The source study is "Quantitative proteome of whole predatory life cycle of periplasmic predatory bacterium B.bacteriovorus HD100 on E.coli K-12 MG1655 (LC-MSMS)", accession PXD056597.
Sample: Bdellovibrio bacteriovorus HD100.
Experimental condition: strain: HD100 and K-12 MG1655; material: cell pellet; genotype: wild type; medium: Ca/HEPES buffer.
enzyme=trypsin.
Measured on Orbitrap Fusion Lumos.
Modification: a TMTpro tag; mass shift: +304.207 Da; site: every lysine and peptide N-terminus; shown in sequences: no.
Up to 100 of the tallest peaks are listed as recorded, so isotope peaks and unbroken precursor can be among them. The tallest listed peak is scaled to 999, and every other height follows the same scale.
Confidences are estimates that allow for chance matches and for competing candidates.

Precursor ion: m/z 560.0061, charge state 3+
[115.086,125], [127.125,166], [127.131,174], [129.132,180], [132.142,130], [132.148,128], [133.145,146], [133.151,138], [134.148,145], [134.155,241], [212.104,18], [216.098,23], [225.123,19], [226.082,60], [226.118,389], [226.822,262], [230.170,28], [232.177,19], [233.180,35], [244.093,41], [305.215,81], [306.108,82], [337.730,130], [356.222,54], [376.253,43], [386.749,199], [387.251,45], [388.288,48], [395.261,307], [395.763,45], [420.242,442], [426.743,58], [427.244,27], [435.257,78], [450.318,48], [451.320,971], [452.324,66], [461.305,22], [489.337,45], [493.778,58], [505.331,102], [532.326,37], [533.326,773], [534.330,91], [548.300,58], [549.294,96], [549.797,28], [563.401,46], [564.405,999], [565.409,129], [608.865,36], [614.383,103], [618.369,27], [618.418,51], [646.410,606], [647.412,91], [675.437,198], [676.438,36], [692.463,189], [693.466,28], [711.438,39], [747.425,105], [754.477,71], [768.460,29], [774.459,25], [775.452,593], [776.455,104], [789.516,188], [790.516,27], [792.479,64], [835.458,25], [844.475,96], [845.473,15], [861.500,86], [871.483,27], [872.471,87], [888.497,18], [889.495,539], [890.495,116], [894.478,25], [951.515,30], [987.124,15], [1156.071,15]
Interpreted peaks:
| m/z | ion |
|---|---|
| 451.320 | y1 |
| 564.405 | y2 |
| 692.463 | y3 |
| 789.516 | y4 |
| 395.261 | y4^2 |
| 420.242 | b1 |
| 533.326 | b2 |
| 646.410 | b3 |
| 775.452 | b4 |
| 889.495 | b5 |
| 675.437 | y3-NH3 |
| 386.749 | y4-NH3^2 |
| 871.483 | b5-H2O |
| 872.471 | b5-NH3 |
| 505.331 | a2 |
| 618.418 | a3 |
| 861.500 | a5 |
| 212.104 | int NP |
| 216.098 | int EN-CO |
| 226.082 | int EN-H2O |
| 226.118 | int PQ |
| 244.093 | int EN |
| 305.215 | intact tag |
| 127.125 | reporter ion |
| 127.131 | reporter ion |
| 129.132 | reporter ion |
| 132.142 | reporter ion |
| 132.148 | reporter ion |
| 133.145 | reporter ion |
| 133.151 | reporter ion |
| 134.148 | reporter ion |
| 134.155 | reporter ion |
| 387.251 | y4-NH3^2 M+1 |
| 395.763 | y4^2 M+1 |
| 452.324 | y1 M+1 |
| 534.330 | b2 M+1 |
| 565.409 | y2 M+1 |
| 647.412 | b3 M+1 |
| 676.438 | y3-NH3 M+1 |
| 693.466 | y3 M+1 |
| 776.455 | b4 M+1 |
| 790.516 | y4 M+1 |
| 890.495 | b5 M+1 |
Assignment: DLLENPQLK [99%]
PTMs: only the fixed ones | Elemental formula: C63[13C]14H130N14[15N]4O22 | Theoretical neutral mass: 1676.9958 Da | Error: +0.4 ppm | Share of listed intensity explained: 81% | Bonds covered: 8 of 8 | Source protein: PotD protein (potD, Q6MN45) | Species: Bdellovibrio bacteriovorus